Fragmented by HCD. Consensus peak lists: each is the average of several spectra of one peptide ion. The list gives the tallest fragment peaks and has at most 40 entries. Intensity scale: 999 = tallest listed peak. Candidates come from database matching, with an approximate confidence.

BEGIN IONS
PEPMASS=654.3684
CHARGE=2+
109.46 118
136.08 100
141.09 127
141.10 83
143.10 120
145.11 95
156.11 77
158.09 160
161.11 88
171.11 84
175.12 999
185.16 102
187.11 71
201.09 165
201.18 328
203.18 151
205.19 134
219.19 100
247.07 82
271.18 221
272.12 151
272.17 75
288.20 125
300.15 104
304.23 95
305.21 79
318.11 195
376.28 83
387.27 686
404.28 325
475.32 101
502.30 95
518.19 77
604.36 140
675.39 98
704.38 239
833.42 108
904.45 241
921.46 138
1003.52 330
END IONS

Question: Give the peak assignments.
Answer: y1 = 175.12 | y2 = 288.20 | y3 = 387.27 | y4 = 502.30 | y6 = 704.38 | y7 = 833.42 | y8 = 904.45 | b1 = 404.28 | b2 = 475.32 | b3 = 604.36 | b4 = 675.39 | b6 = 921.46 | y1-17 = 158.09 | y2-17 = 271.18 | internal AE = 201.09 | internal MD = 247.07 | internal AEA = 272.12 | internal AMD = 318.11 | intact tag = 305.21

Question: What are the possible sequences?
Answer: {"[iTRAQ8plex]-VAEAMDVLR": "very strong"}

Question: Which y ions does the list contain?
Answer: y1, y2, y3, y4, y6, y7 and y8.